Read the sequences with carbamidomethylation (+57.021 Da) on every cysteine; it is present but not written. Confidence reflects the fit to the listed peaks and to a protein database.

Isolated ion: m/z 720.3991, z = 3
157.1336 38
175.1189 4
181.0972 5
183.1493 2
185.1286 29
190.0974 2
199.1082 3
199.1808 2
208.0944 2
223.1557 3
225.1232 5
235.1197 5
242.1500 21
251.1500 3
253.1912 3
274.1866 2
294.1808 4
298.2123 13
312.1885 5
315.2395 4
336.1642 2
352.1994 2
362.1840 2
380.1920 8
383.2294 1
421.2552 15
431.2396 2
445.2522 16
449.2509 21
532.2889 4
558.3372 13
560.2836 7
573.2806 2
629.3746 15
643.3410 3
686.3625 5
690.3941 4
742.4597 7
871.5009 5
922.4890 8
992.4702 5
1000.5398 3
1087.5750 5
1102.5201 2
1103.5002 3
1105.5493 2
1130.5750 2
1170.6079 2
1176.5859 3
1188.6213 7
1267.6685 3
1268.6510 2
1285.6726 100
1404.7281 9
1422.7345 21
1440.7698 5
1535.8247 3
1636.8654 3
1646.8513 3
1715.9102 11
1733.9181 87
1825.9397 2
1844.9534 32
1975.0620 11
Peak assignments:
a2: 157.13
y1: 175.12
internal PT-H2O: 181.10
b2: 185.13
internal PT: 199.11
internal LH-CO: 223.16
internal HP: 235.12
internal LQ: 242.15
internal LH: 251.15
y2: 274.19
b3: 298.21
internal HPT: 336.16
internal TLH: 352.20
y4: 445.25
internal PTLH: 449.25
y5: 558.34
y6: 629.37
y12(2+): 643.34
y7: 742.46
y8: 871.50
y17-H2O(2+): 922.49
y9: 1000.54
y10: 1087.58
y11-H2O: 1170.61
y11: 1188.62
y12-H2O: 1267.67
y12-NH3: 1268.65
y12: 1285.67
y13-H2O: 1404.73
y13: 1422.73
y14: 1535.82
y15: 1636.87
y16-H2O: 1715.91
y16: 1733.92
y17-NH3: 1844.95
y18: 1975.06
Top candidate: AILQPTLHPTSEELAIGNVR (0.99)
PTMs: none | Precursor mass error: +0.4 ppm | Matched intensity: 83% | Cleavages seen: 17 of 19 | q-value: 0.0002 | Protein match: Small COPII coat GTPase SAR1 (BJF96_g3342, A0A2J8C9B0) | Protein positions: 46-65 | Termini: one end was not made by the enzyme | Residues the ladder does not order: A1-I2, G17-N18

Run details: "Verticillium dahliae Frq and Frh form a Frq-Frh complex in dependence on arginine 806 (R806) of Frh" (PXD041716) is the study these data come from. The material is from Verticillium dahliae JR2. The study tests whether the clock proteins Frq and Frh of the plant pathogenic fungus Verticillium dahliae form a complex, and whether this depends on arginine 806 of Frh. GFP pull-downs from strains expressing Frh-GFP or Frh(R806H)-GFP were compared with a wild-type control carrying free GFP, in three biological replicates. Sample conditions: strain: JR2; material: mycelium; medium: simulated xylem medium; time: 2 days; extract: GFP pull-down eluate. The protein sample was treated with trypsin for digestion. Data acquired on Q Exactive HF. Note that fragments of known charge are reported as if singly charged.